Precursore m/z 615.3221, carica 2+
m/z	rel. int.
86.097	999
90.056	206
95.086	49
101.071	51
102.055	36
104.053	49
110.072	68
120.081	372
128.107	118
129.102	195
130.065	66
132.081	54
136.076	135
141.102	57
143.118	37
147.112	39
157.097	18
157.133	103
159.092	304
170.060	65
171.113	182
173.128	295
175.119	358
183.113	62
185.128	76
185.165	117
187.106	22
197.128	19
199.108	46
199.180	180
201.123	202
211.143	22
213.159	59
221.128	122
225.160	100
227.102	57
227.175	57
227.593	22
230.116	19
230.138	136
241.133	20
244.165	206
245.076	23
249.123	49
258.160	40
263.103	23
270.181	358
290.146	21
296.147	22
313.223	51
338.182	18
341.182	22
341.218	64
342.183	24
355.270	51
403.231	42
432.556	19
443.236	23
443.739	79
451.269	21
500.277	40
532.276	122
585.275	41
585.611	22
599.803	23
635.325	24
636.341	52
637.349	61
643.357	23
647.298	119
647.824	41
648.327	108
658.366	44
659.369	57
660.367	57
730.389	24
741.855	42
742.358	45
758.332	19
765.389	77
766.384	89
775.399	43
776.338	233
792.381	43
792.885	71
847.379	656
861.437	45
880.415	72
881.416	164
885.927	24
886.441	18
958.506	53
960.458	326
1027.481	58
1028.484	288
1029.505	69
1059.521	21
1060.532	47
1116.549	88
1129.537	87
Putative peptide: LGVIAEDELDR, secure, 99%
Modifications: none
Formula: C52H88N14O20
Theoretical neutral mass: 1228.6299 Da
Backbone bonds with an ion: 10 of 10
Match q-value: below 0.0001
From protein: Thioester reductase (TE) domain-containing protein (MXAN_3020, Q1D7Z4)
Organism: Myxococcus xanthus
Measured neutral mass: 1228.630 Da
Order not shown by the fragments: none
Peak labels: 86.10 [imm. L/I], 102.06 [imm. E], 143.12 [a2], 171.11 [b2], 175.12 [y1], 270.18 [b3], 290.15 [y2], 341.22 [internal-GVIA], 403.23 [y3], 532.28 [y4], 647.30 [y5], 758.33 [y6-H2O], 776.34 [y6], 847.38 [y7], 960.46 [y8], 1059.52 [y9], 1116.55 [y10]
Apparently also in the isolation window: VTFDENALYR, charge 2, m/z 614.30; its peaks: 201.12 [b2], 338.18 [y2], 451.27 [y3], 765.39 [y6], 880.42 [y7], 1027.48 [y8]

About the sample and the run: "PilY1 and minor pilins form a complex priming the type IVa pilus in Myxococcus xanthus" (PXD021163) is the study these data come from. The sample was taken from Myxococcus xanthus DK 1622. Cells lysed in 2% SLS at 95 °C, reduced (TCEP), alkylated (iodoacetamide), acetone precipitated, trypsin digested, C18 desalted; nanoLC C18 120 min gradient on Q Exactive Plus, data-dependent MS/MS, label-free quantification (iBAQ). The sample: strain: DK1622 derivative. Peptides were generated by digestion with trypsin.